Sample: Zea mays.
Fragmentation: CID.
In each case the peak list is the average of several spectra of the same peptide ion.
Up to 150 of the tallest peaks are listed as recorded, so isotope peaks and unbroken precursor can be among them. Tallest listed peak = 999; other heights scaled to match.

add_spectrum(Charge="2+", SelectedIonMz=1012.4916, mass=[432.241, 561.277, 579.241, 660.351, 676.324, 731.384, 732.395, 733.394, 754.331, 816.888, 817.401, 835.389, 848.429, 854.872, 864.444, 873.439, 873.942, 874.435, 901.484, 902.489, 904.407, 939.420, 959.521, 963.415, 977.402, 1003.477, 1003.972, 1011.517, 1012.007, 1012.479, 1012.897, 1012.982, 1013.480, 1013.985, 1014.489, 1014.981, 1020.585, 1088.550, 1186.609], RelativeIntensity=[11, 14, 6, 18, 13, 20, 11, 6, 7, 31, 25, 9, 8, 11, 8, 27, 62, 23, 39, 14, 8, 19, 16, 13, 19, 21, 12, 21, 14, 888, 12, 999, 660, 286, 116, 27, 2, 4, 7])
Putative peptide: YDIGEGFGHFGIAVEDVAK
Confidence in the match: 90%
Modified residues: none
Elemental formula: C93H134N22O29
Monoisotopic mass: 2022.9687 Da
Bond coverage: 8 of 18
Order not shown by the fragments: Y1-D2, G4-F10, G11-I12, D16-A18
Fragment ions: y4 = 432.241; y5 = 561.277; y6 = 660.351; y7 = 731.384; y9 = 901.484; y16^2+ = 816.888; y17^2+ = 873.439; b18^2+ = 939.420; y17-18^2+ = 864.444; precursor-18^2+ = 1003.477; precursor^2+ = 1012.479; y7 isotope = 732.395; y7 2nd isotope = 733.394; y16^2+ isotope = 817.401; y9 isotope = 902.489; precursor-18^2+ isotope = 1003.972; precursor^2+ isotope = 1012.982; precursor^2+ 2nd isotope = 1013.480; precursor^2+ 3rd isotope = 1013.985